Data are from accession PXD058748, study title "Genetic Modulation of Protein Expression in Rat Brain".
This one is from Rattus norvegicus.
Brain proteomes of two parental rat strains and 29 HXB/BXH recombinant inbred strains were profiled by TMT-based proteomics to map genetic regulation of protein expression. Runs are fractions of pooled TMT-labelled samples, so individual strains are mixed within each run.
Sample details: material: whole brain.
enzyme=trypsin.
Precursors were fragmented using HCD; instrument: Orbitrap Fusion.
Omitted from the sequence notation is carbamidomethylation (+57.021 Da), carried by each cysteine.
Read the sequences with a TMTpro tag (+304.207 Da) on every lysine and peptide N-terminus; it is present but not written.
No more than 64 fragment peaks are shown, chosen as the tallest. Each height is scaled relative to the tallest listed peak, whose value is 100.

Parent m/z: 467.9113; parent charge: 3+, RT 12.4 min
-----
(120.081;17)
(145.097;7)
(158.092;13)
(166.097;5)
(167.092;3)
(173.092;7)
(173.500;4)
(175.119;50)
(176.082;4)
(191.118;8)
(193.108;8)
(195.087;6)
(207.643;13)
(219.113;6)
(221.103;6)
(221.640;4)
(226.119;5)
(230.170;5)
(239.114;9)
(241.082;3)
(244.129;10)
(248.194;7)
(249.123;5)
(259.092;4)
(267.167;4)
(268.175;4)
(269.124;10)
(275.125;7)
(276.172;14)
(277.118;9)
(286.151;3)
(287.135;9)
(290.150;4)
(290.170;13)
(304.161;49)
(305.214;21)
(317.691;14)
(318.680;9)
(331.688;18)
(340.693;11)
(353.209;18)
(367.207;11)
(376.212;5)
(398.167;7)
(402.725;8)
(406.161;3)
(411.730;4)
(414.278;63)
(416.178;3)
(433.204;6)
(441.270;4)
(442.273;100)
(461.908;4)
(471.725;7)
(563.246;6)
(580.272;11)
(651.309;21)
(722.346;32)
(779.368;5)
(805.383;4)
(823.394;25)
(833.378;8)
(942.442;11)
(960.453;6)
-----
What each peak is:
y1 +R	175.119
y2 +E	304.161
y3 +E	433.204
y4 +F	580.272
y5 +A	651.309
y6 +A	722.346
y7 +T	823.394
y8 +H	960.453
b1 +H	442.273
b1(2+)	221.640
b2(2+) +H	290.170
b3(2+) +T	340.693
b4(2+) +A	376.212
b5(2+) +A	411.730
y1-NH3	158.092
y2-H2O	286.151
y2-NH3	287.135
y3-NH3	416.178
y4-NH3	563.246
y7-H2O	805.383
y8-H2O	942.442
y8-H2O(2+)	471.725
b3-H2O(2+)	331.688
b4-H2O(2+)	367.207
b5-H2O(2+)	402.725
a1	414.278
parent-H2O(3+)	461.908
internal TA-CO	145.097
internal TA	173.092
internal AF-CO	191.118
internal AF	219.113
internal HT-H2O	221.103
internal TAA-H2O	226.119
internal HT	239.114
internal EE-H2O	241.082
internal TAA	244.129
internal FE-CO	249.123
internal EE	259.092
internal FE	277.118
internal AAF	290.150
internal FEE	406.161
imm. F	120.081
cleaved tag	305.214
Proposed peptide: HHTAAFEER
ID confidence: 99%
Other contenders: none found
Modified residues: only the fixed ones | Mass error: -0.1 ppm | Matched intensity: 80% | Bonds covered: 8 of 8 | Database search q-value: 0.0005 | Protein: Plectin (Plec, P30427) | Position in protein: 440-448 | Neutral mass: 1400.712 Da